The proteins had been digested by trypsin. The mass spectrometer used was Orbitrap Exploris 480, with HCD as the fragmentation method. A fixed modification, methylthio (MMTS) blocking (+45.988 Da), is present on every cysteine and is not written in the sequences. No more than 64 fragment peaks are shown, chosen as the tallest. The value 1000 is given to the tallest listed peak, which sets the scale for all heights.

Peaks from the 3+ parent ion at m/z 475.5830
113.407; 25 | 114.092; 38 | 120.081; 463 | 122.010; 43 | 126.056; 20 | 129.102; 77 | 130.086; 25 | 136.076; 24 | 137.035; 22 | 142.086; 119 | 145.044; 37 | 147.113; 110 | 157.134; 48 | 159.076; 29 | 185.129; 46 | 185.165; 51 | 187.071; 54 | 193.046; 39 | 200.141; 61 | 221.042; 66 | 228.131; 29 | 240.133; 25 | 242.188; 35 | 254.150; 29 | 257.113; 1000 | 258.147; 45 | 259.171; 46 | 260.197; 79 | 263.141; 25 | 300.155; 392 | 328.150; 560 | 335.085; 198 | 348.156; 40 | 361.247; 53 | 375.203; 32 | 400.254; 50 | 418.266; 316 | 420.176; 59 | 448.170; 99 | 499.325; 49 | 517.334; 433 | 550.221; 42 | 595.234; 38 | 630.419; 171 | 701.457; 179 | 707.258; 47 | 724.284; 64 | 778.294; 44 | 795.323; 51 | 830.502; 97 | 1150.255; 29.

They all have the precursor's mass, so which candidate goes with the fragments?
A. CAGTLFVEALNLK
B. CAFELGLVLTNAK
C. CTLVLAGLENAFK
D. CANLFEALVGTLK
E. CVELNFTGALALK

Candidate D, CANLFEALVGTLK. Matching b and y ions: 3 for A, 2 for B, 2 for C, 15 for D and 2 for E.

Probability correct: 99%
Peak annotations:
147.11	y1 +K
260.20	y2 +L
361.25	y3 +T
418.27	y4 +G
517.33	y5 +V
259.17	y5^2
630.42	y6 +L
701.46	y7 +A
830.50	y8 +E
221.04	b2 +CA
335.09	b3 +N
448.17	b4 +L
595.23	b5 +F
724.28	b6 +E
795.32	b7 +A
129.10	y1-H2O
130.09	y1-NH3
242.19	y2-H2O
400.25	y4-H2O
499.33	y5-H2O
707.26	b6-NH3
778.29	b7-NH3
122.01	a1
193.05	a2
420.18	a4
157.13	int AL-CO
159.08	int GT
185.13	int AL
240.13	int VGT-H2O
258.15	int VGT
348.16	int FEA
375.20	int NLF
120.08	F immonium